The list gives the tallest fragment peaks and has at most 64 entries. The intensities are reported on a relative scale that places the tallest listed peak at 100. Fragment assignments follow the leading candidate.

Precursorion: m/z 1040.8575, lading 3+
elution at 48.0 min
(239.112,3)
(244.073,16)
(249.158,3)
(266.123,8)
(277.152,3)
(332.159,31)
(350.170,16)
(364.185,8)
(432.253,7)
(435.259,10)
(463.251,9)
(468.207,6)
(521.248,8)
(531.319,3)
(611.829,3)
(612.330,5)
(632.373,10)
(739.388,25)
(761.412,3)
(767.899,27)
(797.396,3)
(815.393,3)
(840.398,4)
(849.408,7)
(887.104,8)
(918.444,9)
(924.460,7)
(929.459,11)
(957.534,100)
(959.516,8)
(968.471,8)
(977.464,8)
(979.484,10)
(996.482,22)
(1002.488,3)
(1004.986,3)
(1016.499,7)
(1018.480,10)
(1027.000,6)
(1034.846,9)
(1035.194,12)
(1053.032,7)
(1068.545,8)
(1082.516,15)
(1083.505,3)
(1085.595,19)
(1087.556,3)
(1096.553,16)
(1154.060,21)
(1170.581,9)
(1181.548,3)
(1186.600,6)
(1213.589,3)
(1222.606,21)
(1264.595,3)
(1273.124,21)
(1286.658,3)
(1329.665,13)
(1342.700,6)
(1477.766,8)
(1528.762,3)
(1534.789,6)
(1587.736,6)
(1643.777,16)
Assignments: 432.253: y4 | 531.319: y5 +V | 632.373: y6 +T | 761.412: y7 +E | 957.534: y9 +PV | 1085.595: y10 +Q | 1477.766: y13 +PTH[+57.0215] | 739.388: y13++ | 1534.789: y14 +G | 767.899: y14++ | 918.444: y17++ +GED | 996.482: y19++ +GV | 1053.032: y20++ +I | 1096.553: y21++ +S | 1154.060: y22++ +D | 1222.606: y23++ +H | 1273.124: y24++ +T | 1329.665: y25++ +L | 350.170: b3 +VSY | 463.251: b4 +I | 929.459: b8 | 1016.499: b9 +S | 1186.600: b11 +IG | 1342.700: b13 +VG | 1643.777: b16 +EDG | 1018.480: b19++ +PTH[+57.0215] | 1082.516: b20++ +Q | 1087.556: y21-H2O++ | 1213.589: y23-H2O++ | 1264.595: y24-NH3++ | 332.159: b3-H2O | 435.259: a4 | 1034.846: precursor-H2O+++ | 1035.194: precursor-NH3+++ | 239.112: int. TH | 249.158: int. YI-CO | 277.152: int. YI | 364.185: int. SYI | 521.248: int. PTH[+57.0215]Q
Candidates:
#1 VSYILTHDSIGVGEDGPTH[+57.0215]QPVETVSGLR [possible]
#2 VSYILTHDSIGVGE[+57.0215]DGPTHQPVETVSGLR [unlikely]
Neutral mass: 3119.551 Da

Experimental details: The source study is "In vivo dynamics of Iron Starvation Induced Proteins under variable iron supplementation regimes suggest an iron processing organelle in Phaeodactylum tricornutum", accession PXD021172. The sample was prepared from Phaeodactylum tricornutum. Sample conditions: material: cells. Cleaved with trypsin. The mass spectrometer used for acquisition was Q Exactive Plus.